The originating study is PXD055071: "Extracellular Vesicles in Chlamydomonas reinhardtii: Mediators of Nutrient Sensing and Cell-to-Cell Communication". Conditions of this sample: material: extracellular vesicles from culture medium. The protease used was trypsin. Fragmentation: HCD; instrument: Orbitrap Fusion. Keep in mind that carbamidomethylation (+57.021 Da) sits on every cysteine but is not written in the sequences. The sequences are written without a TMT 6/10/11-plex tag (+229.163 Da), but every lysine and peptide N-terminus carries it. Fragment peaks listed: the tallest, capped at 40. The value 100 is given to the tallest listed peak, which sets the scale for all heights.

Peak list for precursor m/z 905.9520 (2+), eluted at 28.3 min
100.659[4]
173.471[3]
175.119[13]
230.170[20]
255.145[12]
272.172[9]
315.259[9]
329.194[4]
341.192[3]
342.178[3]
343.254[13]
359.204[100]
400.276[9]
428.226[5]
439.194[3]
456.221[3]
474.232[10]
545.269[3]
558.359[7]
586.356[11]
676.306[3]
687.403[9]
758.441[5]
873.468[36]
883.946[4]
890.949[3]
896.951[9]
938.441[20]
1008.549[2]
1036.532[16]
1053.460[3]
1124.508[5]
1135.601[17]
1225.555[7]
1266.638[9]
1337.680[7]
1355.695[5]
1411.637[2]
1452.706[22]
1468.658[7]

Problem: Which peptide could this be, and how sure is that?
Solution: LGWTADYVMAN(deam)SPR - 0.99

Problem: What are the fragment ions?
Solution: y1 (175.119); tag ion (230.170); y2-NH3 (255.145); y2 (272.172); a1 (315.259); y3-H2O (341.192); y3-NH3 (342.178); b1 (343.254); y3 (359.204); b2 (400.276); y4-H2O (456.221); y4 (474.232); y5 (545.269); a3 (558.359); b3 (586.356); y6 (676.306); b4 (687.403); b5 (758.441); b6 (873.468); parent-H2O++ (896.951); y8 (938.441); b7 (1036.532); y9 (1053.460); y10 (1124.508); b8 (1135.601); y11 (1225.555); b9 (1266.638); b10 (1337.680); y12 (1411.637); b11 (1452.706); y13 (1468.658)

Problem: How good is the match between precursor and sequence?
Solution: Using the theoretical m/z of 905.9534, one obtains an error of -1.6 ppm.